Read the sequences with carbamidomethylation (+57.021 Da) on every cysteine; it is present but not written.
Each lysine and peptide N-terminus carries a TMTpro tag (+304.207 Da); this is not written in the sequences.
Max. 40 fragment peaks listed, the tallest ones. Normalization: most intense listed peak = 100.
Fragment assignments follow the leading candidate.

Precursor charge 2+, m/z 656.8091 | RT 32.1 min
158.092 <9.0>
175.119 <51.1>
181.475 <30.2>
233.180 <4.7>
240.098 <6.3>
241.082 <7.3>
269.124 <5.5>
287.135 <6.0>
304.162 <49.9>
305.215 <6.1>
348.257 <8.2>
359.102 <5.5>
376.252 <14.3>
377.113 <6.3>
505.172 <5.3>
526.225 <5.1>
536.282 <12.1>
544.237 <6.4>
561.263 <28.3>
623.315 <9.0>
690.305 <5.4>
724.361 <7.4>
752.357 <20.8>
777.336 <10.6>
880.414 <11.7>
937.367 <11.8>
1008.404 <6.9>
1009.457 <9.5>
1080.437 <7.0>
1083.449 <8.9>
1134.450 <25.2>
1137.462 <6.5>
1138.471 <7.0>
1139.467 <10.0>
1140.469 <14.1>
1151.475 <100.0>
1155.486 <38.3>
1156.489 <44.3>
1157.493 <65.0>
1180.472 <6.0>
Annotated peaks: 175.119 is y1, 304.162 is y2, 561.263 is y4, 690.305 is y5, 777.336 is y6, 937.367 is y7, 376.252 is b1, 536.282 is b2, 623.315 is b3, 752.357 is b4, 880.414 is b5, 1009.457 is b6, 158.092 is y1-NH3, 287.135 is y2-NH3, 544.237 is y4-NH3, 348.257 is a1, 724.361 is a4, 359.102 is internal-CSE-H2O, 377.113 is internal-CSE, 505.172 is internal-CSEQ, 305.215 is tag ion
Candidate peptides: {"ACSEQEER": "99%"}
Mods: only the fixed ones
Monoisotopic mass: 1311.6050 Da
Matched intensity: 43%
Bond coverage: 7 of 7
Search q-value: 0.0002
Protein's organism: Mus musculus
Neutral mass: 1311.604 Da
Stretches of unproven order: none

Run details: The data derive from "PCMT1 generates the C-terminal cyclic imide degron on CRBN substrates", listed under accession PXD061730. Species listed for the study: Homo sapiens and Mus musculus. Conditions of this sample: run type: fraction series; material: hippocampus; tmt channels: wild type and Crbn knockout mice (4 each); fraction: 10. The digest was prepared with trypsin. The fragmentation method was HCD, and the measurements were made on Orbitrap Eclipse.